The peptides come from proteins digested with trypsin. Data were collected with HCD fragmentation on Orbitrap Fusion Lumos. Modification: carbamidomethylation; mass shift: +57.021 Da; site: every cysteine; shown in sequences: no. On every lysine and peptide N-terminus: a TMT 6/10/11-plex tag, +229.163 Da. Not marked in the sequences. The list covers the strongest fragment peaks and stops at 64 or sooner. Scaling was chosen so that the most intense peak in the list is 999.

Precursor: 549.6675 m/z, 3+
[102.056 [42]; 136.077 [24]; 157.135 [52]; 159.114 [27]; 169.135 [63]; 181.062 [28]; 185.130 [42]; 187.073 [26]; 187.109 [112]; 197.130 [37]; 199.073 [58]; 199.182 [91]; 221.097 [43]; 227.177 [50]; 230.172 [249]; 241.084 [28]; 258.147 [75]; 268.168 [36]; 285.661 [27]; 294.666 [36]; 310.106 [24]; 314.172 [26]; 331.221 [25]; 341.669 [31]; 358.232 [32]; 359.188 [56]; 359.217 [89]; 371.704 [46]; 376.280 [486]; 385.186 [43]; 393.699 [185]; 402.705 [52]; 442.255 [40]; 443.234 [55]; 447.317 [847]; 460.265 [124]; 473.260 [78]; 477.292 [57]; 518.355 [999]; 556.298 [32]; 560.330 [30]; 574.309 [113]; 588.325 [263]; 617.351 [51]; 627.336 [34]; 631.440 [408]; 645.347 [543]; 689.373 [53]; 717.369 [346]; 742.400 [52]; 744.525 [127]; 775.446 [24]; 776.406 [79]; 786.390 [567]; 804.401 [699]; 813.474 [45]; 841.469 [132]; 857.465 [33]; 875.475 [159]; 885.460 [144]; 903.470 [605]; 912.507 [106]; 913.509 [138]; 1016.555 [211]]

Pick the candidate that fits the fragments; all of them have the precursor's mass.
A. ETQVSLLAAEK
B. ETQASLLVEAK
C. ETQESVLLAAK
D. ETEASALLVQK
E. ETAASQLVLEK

C fits best. Matches among the b and y ions: 4 for A, 5 for B, 12 for C, 3 for D and 4 for E.

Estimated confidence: high, 99%
Peak identities: 518.36 y3 | 447.32 y2 | 804.40 b5 | 903.47 b6 | 786.39 b5-18 | 376.28 y1 | 631.44 y4 | 717.37 b4 | 588.33 b3 | 230.17 cleaved tag | 1016.56 b7 | 875.48 a6 | 885.46 b6-18 | 744.53 y5 | 460.27 b2 | 187.11 int SV | 199.18 int LL-28 | 359.22 b1 | 776.41 a5 | 689.37 a4 | 157.14 int LA-28 | 227.18 int LL | 185.13 int LA | 102.06 E immonium | 442.26 b2-18 | 560.33 a3 | 159.11 int SV-28 | 331.22 a1